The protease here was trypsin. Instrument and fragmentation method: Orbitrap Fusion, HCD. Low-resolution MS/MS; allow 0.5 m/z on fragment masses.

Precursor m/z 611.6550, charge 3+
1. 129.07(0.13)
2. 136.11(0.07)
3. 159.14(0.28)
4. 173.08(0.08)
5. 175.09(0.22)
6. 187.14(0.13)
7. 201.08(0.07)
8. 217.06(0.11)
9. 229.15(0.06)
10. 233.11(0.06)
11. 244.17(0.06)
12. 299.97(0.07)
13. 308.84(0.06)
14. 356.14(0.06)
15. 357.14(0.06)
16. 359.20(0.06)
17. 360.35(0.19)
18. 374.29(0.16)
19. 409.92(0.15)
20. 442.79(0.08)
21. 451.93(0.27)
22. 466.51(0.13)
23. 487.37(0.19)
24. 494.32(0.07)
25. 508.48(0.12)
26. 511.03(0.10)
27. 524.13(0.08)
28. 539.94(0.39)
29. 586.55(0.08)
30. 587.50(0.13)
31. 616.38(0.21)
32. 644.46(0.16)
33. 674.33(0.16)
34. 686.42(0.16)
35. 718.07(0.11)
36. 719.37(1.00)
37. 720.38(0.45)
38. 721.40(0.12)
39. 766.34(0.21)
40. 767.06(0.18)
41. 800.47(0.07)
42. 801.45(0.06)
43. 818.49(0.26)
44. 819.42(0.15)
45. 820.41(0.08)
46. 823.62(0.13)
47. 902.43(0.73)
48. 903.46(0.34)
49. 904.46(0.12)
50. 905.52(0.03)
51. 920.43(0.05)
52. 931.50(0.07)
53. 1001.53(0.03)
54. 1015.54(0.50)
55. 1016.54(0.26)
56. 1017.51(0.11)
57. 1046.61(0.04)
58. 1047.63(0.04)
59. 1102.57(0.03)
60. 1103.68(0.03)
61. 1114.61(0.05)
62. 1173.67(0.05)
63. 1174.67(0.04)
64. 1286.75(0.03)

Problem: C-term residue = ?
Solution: That is arginine (R).

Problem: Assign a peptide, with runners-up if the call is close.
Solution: {"TDTRAEIDLVCELAKR": "99%"}

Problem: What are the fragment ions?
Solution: y1 175.09, b2 217.06, y4^2 244.17, y5^2 308.84, y6^2 360.35, y3 374.29, y7^2 409.92, b8-H2O^2 442.79, b8^2 451.93, y8^2 466.51, y4 487.37, b9^2 508.48, y14^3 539.94, y5 616.38, b6 674.33, y6 719.37, y6 13C 720.38, b14^2 766.34, y7 818.49, y7 13C 819.42, b8 902.43, b8 13C 903.46, y8 931.50, b9 1015.54, b9 13C 1016.54, y9 1046.61, b10 1114.61